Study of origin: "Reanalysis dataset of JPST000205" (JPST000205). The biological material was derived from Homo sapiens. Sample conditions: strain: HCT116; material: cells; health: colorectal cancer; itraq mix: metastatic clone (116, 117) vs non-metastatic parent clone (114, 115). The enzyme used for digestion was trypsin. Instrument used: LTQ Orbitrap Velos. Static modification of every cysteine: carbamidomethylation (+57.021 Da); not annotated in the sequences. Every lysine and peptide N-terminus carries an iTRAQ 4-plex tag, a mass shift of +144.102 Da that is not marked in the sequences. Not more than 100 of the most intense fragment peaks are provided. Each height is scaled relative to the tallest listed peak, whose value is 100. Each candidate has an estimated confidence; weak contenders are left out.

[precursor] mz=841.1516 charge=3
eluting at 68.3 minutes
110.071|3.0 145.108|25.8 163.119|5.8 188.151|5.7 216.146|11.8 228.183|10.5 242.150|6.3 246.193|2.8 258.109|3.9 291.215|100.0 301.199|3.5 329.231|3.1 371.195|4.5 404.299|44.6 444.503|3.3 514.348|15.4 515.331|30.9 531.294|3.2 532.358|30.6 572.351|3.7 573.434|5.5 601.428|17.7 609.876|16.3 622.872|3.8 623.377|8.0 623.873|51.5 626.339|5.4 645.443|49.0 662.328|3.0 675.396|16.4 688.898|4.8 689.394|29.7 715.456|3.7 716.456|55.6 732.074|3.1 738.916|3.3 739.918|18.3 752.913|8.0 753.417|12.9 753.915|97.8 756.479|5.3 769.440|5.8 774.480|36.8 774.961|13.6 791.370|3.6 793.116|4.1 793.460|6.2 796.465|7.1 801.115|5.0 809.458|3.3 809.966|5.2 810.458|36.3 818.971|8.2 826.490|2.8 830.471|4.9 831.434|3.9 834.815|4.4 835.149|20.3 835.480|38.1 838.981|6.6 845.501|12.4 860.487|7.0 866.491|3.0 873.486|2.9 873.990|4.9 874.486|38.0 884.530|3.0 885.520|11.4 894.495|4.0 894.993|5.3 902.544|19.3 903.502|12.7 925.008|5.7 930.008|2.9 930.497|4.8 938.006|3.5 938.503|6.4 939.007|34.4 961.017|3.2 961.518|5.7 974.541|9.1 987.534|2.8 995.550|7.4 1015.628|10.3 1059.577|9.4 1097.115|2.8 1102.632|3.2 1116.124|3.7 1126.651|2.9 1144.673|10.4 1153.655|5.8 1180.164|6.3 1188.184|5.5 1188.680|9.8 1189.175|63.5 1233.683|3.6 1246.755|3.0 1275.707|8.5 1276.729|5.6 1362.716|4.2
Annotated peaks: 145.108: whole tag, 188.151: a1, 216.146: b1, 242.150: int(LQ), 258.109: int(QE), 291.215: y1, 329.231: b2, 371.195: int(ELQ), 404.299: y2, 514.348: y3-18, 515.331: y3-17, 531.294: int(EEK), 532.358: y3, 573.434: a3, 601.428: b3, 623.873: b7^2, 645.443: y4, 662.328: int(EEKM), 689.394: b8^2, 716.456: b4, 753.915: b9^2, 756.479: y5-18, 769.440: y15^3, 774.480: y5, 810.458: b10^2, 830.471: y11-17^2, 835.149: prec-18^3, 835.480: prec-17^3, 838.981: y11^2, 845.501: b5, 874.486: b11^2, 884.530: y6-18, 885.520: y6-17, 894.495: y12-18^2, 894.993: y12-17^2, 902.544: y6, 903.502: y12^2, 930.008: b12-18^2, 930.497: b12-17^2, 939.007: b12^2, 961.017: y13^2, 961.518: y13^2+i, 974.541: b6, 995.550: b13^2, 1015.628: y7, 1059.577: b14^2, 1097.115: y14^2, 1116.124: b15^2, 1126.651: y8-18, 1144.673: y8, 1153.655: y15^2, 1275.707: y9, 1276.729: y9+i
Candidate: ALKDEEKMELQEIQLK
Conf.: almost certain
Close rivals: none
Mods: only the fixed ones | Chemical formula: C100[13C]12H193N25[15N]4O33S | Theoretical neutral mass: 2520.4320 Da | Error: +0.4 ppm | Backbone bonds with an ion: 15 of 15 | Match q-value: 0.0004 | Order not shown by the fragments: none